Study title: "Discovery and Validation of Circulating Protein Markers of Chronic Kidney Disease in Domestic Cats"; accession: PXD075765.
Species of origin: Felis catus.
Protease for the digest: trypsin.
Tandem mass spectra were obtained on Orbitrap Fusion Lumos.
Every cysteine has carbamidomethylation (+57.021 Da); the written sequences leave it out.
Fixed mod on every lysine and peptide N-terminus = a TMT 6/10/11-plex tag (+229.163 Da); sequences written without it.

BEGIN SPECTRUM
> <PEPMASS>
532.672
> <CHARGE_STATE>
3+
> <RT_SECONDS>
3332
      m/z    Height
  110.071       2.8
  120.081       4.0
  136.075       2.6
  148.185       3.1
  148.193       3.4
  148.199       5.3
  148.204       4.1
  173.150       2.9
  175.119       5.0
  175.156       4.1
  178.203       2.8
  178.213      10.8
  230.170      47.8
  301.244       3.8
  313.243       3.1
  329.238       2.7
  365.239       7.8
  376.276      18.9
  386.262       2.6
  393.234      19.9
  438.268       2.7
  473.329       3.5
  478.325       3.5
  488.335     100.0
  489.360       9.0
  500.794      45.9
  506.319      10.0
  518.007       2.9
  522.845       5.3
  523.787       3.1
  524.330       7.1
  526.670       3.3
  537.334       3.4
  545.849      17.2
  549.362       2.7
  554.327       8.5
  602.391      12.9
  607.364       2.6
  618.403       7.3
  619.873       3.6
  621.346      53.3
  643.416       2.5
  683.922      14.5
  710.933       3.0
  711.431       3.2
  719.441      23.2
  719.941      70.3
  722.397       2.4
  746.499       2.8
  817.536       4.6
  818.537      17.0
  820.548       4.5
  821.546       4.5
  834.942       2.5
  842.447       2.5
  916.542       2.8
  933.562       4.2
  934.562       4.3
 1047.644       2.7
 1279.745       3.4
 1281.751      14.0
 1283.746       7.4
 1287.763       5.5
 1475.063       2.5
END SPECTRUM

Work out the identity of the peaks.
  376.276 y1+ +K
  489.360 y2+ +I
  618.403 y3+ +E
  488.335 y4++ +K
  545.849 y5++ +N[Deamidated]
  602.391 y6++ +I
  393.234 b1+ +Y
  506.319 b2+ +I
  621.346 b3+ +N[Deamidated]
  554.327 b5++ +KE
  537.334 y5-NH3++
  365.239 a1+
  478.325 a2+
  526.670 p-H2O+++
  136.075 imm. Y
  230.170 tag ion

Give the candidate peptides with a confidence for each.
YIN[Deamidated]KEIK, 99%

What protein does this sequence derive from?
Clusterin (CLU, A0ABI7ZKA1), residues 51 to 57.

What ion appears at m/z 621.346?
That's b3+ at m/z 621.346, in other words the first 3 residues (YIN), charge 1+.